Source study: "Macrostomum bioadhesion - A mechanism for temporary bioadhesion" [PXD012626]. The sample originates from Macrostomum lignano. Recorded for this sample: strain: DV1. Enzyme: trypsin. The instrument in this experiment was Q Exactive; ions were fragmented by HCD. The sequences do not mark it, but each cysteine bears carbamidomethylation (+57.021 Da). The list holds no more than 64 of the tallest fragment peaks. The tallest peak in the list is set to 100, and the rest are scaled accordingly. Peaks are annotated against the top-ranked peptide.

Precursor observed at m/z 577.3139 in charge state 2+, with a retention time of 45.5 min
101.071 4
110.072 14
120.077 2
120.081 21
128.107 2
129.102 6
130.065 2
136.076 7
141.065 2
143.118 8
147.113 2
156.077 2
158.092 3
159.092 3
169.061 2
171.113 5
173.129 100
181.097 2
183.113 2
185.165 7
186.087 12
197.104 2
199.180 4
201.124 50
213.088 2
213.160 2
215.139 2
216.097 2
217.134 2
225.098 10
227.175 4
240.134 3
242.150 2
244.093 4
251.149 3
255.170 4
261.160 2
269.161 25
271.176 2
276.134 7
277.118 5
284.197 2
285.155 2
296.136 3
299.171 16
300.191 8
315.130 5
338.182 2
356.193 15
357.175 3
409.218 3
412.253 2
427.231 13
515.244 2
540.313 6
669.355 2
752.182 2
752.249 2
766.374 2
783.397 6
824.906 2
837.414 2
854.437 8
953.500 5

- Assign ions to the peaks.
  110.072: imm. H, 143.118: internal VA-CO, 158.092: internal AN-CO, 171.113: internal VA, 173.129: a(2), 183.113: b(2)-H2O, 185.165: internal LV-CO, 186.087: internal AN, 197.104: internal SH-CO, 201.124: b(2), 213.160: internal LV, 216.097: internal NE-CO, 225.098: internal SH, 244.093: internal NE, 251.149: y(2)-H2O, 269.161: y(2), 284.197: internal LVA, 285.155: internal VAN, 296.136: internal ASH, 300.191: b(3), 315.130: internal ANE, 338.182: y(3)-H2O, 356.193: y(3), 357.175: internal NEI, 409.218: y(4)-H2O, 427.231: y(4), 540.313: y(5), 669.355: y(6), 766.374: y(7)-NH3, 783.397: y(7), 837.414: y(8)-NH3, 854.437: y(8), 953.500: y(9)

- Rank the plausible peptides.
  SLVANEIASHL - 99%

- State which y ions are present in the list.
  y2, y3, y4, y5, y6, y7, y8 and y9.

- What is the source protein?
  Uncharacterized protein (BOX15_Mlig032554g6, A0A267H4V9), residues 117 to 127.

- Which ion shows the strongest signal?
  m/z: 173.129 | Ion: a(2) | Description: the first 2 residues (SL), charge 1+, minus CO